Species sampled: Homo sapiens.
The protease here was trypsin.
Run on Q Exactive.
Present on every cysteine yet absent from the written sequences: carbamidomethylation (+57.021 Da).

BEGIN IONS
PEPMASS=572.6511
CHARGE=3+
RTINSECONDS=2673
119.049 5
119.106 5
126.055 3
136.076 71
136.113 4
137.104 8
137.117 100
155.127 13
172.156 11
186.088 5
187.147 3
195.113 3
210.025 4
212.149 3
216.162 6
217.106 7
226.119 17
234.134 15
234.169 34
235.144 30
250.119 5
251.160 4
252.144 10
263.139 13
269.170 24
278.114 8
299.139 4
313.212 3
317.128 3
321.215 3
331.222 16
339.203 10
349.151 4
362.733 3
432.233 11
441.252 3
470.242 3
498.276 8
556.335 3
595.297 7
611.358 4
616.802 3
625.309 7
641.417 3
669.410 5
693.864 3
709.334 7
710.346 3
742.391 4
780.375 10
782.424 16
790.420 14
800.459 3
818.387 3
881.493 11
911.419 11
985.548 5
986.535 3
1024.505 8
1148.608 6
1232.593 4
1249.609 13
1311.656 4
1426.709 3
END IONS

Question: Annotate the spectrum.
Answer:
136.08 immonium Y
137.12 y1-H2O+
155.13 y1+
186.09 internal-AN
195.11 internal-PP
216.16 b2-H2O+
226.12 internal-PQ
234.17 b2+
250.12 internal-NY-CO
251.16 y2-H2O+
252.14 y2-NH3+
269.17 y2+
278.11 internal-NY
313.21 b3-H2O+
317.13 internal-MAN
331.22 b3+
339.20 internal-PQL
349.15 internal-ANY
432.23 y3+
470.24 internal-PQLM
556.34 internal-PPK[Label:13C(6)15N(2)]PQ
595.30 y4+
616.80 y10-NH3++
625.31 y10++
709.33 y5+
780.38 y6+
790.42 y13++
911.42 y7+
1024.51 y8+
1232.59 y10-NH3+
1249.61 y10+

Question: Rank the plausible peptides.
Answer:
1) K[Label:13C(6)15N(2)]PPK[Label:13C(6)15N(2)]PQLMANYYNK[Label:13C(6)15N(2)] - 99%

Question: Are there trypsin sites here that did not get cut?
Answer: Zero.

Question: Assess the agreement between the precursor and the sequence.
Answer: The calculated m/z comes out at 572.6503, for an error of +1.4 ppm.

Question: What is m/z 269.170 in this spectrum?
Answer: m/z 269.170 is identified as y2+, representing the last 2 residues (NK), charge 1+.